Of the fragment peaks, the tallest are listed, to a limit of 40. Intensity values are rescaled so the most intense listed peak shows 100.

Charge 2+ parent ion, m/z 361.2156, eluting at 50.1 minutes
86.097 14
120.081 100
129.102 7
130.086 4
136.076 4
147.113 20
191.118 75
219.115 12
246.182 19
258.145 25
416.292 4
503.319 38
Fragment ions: 147.113 = y1 +K; 246.182 = y2 +V; 416.292 = y4 +GL; 503.319 = y5 +S; 219.115 = b2 +AF; 129.102 = y1-H2O; 130.086 = y1-NH3; 191.118 = a2; 258.145 = SGL internal; 86.097 = L/I immonium; 120.081 = F immonium
Hits:
- AFSGLVK (0.99)
PTMs: none | Theoretical neutral mass: 720.4170 Da | Explained intensity: 99% | Backbone bonds with an ion: 4 of 6 | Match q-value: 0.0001 | Order taken from the database: A1-F2, G4-L5

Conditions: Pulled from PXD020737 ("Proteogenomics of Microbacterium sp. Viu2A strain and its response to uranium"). Material from Microbacterium sp. was analysed. Digestion was done with trypsin. Acquisition instrument: Q Exactive HF.